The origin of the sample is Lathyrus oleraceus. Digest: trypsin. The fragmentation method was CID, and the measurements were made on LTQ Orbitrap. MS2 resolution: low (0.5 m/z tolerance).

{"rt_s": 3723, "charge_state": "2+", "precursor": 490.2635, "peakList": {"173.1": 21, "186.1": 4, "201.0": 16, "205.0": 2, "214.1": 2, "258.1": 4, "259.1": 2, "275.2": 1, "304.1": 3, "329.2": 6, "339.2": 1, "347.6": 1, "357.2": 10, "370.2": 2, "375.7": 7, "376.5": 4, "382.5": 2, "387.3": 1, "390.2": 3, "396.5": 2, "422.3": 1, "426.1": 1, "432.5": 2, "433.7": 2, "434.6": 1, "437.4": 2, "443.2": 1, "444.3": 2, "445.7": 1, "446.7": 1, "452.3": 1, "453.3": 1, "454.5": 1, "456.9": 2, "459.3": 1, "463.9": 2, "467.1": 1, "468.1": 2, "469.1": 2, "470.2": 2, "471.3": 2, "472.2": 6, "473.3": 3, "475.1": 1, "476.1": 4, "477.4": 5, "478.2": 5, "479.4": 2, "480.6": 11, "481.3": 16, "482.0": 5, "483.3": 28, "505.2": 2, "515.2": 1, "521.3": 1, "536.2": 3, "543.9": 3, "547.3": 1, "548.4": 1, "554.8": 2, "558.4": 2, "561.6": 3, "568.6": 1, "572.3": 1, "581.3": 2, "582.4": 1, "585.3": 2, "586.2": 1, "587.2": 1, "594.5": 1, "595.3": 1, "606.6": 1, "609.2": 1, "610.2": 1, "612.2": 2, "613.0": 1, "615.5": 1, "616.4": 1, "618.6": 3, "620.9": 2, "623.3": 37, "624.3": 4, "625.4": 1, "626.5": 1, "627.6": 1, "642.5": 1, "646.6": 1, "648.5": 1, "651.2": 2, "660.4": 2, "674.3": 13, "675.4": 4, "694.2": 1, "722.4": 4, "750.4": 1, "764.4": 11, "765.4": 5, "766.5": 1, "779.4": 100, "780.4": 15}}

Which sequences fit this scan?
SIGVSNFGAK, 99%

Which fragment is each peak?
536.2 y5, 623.3 y6, 722.4 y7, 779.4 y8, 390.2 y8 2+, 201.0 b2, 357.2 b4, 173.1 a2, 329.2 a4, 481.3 parent-H2O 2+, 624.3 y6 iso1, 780.4 y8 iso1

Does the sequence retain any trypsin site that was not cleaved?
None.

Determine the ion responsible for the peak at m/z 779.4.
m/z 779.4 is identified as y8, representing the last 8 residues (GVSNFGAK), charge 1+.

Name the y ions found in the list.
y5, y6, y7 and y8.